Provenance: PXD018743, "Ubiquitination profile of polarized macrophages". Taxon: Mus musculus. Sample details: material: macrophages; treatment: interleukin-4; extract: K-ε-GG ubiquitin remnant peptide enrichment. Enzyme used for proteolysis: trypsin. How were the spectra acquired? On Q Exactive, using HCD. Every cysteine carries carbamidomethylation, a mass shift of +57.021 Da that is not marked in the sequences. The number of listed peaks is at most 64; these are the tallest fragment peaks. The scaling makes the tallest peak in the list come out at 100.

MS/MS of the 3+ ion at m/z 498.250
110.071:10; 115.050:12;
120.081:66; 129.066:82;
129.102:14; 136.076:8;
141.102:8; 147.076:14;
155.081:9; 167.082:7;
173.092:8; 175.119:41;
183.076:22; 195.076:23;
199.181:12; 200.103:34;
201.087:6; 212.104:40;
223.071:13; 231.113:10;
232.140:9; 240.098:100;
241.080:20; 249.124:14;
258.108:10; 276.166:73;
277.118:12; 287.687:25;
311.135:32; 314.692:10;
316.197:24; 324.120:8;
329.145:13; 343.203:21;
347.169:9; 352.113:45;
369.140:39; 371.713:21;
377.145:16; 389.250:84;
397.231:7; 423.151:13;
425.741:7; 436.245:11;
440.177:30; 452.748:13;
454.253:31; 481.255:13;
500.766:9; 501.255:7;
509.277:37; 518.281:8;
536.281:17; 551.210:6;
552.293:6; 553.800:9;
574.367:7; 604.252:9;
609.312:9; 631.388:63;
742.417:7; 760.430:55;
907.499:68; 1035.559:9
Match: EQEAQFEK[GG]LTR
Estimated probability: 99%
Mods: a diglycine remnant of ubiquitin on K8
Calculated monoisotopic mass: 1491.7318 Da
Explained intensity: 65%
Observed mass: 1491.728 Da
Peak identities: b2-H2O 240.098 | y3 389.250 | y2 276.166 | y6 907.499 | F immonium 120.081 | y4 631.388 | y5 760.430 | y1 175.119 | b3-H2O 369.140 | y7-H2O++ 509.277 | int AQ 200.103 | int QEA-H2O 311.135 | y6++ 454.253 | b4-H2O 440.177 | y4++ 316.197 | int EA-H2O 183.076 | y5-H2O++ 371.713 | b2-NH3 241.080 | int FE-CO 249.124 | int QEA 329.145 | int FE 277.118 | b2 258.108 | int AQF 347.169 | y7 1035.559 | y9-H2O++ 609.312 | y8++ 553.800 | int EA-CO 173.092 | y7++ 518.281 | y5-H2O 742.417 | int EA 201.087